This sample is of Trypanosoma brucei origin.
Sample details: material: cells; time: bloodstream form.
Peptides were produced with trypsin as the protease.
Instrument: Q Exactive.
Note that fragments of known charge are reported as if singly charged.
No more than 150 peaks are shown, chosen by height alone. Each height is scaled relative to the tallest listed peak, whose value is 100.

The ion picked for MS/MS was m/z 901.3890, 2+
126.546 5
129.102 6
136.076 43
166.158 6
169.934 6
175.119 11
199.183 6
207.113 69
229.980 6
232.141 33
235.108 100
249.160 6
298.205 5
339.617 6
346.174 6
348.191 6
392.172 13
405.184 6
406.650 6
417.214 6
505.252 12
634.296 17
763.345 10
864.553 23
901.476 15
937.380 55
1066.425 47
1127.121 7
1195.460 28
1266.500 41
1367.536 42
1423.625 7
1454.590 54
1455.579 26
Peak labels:
b2 235.108
a2 207.113
y7 937.380
y12 1454.590
y8 1066.425
imm. Y 136.076
y11 1367.536
y10 1266.500
y2 232.141
y9 1195.460
y5 634.296
y3 392.172
y4 505.252
y1 175.119
y6 763.345
b3 348.191
b4-H2O 417.214
Peptide call: AYISTAEEC(+71.04)EELC(+57.02)GR 0.90
PTMs: propionamide on C9 and carbamidomethylation on C13; Intensity explained: 80%; Protein match: Acetyl-CoA carboxylase, putative (Tb08.10K10.720, Q57YR7); Taxon: Trypanosoma brucei; Residues the ladder does not order: A1-Y2